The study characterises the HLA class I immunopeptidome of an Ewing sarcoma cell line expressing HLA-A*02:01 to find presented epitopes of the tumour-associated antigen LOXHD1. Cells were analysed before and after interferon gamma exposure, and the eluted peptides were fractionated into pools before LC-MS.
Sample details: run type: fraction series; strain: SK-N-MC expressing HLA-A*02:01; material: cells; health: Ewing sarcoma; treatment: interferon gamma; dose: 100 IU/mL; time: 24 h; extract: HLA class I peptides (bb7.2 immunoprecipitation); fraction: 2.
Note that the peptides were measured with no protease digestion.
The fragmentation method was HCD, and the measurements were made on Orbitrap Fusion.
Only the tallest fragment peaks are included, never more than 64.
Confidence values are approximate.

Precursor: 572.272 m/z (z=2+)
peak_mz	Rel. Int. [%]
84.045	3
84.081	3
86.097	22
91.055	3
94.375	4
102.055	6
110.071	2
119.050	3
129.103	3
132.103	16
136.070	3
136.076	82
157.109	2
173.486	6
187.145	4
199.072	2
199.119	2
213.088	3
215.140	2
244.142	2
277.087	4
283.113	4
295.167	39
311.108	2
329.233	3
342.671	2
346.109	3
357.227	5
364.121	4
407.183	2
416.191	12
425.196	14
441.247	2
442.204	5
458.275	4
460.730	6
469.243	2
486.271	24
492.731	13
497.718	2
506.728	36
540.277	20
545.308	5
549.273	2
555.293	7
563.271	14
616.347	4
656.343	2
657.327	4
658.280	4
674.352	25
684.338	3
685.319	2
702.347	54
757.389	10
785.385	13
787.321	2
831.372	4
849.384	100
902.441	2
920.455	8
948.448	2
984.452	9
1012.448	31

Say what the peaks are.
{"84.045": "E-H2O immonium", "86.097": "L/I immonium", "102.055": "E immonium", "132.103": "y1", "136.076": "Y immonium", "244.142": "b2", "277.087": "internal EM[Oxidation]", "283.113": "internal M[Oxidation]Y-CO", "295.167": "y2", "311.108": "internal M[Oxidation]Y", "329.233": "a3", "342.671": "b6-H2O²⁺", "346.109": "internal SEM[Oxidation]-H2O", "357.227": "b3", "364.121": "internal SEM[Oxidation]", "416.191": "b7-H2O²⁺", "425.196": "b7²⁺", "442.204": "y3", "458.275": "a4", "469.243": "b4-NH3", "486.271": "b4", "497.718": "b8-H2O²⁺", "506.728": "b8²⁺", "540.277": "precursor-CH4SO²⁺", "555.293": "b5-H2O", "563.271": "precursor-H2O²⁺", "658.280": "y5", "674.352": "a6", "684.338": "b6-H2O", "685.319": "b6-NH3", "702.347": "b6", "785.385": "b7-CH4SO", "787.321": "y6", "831.372": "b7-H2O", "849.384": "b7", "948.448": "b8-CH4SO", "984.452": "a8", "1012.448": "b8"}

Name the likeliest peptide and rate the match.
RSLESEM[Oxidation]YL
Match probability: 99%
Not ruled out: n/a

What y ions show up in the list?
y1, y2, y3, y5 and y6.

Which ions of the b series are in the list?
b2, b3, b4, b6, b7 and b8.

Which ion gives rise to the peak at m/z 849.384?
The ion b7 gives the peak at m/z 849.384; it corresponds to the first 7 residues (RSLESEM), charge 1+.

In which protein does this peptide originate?
Centriole and centriolar satellite protein OFD1 (OFD1, O75665), residues 744 to 752.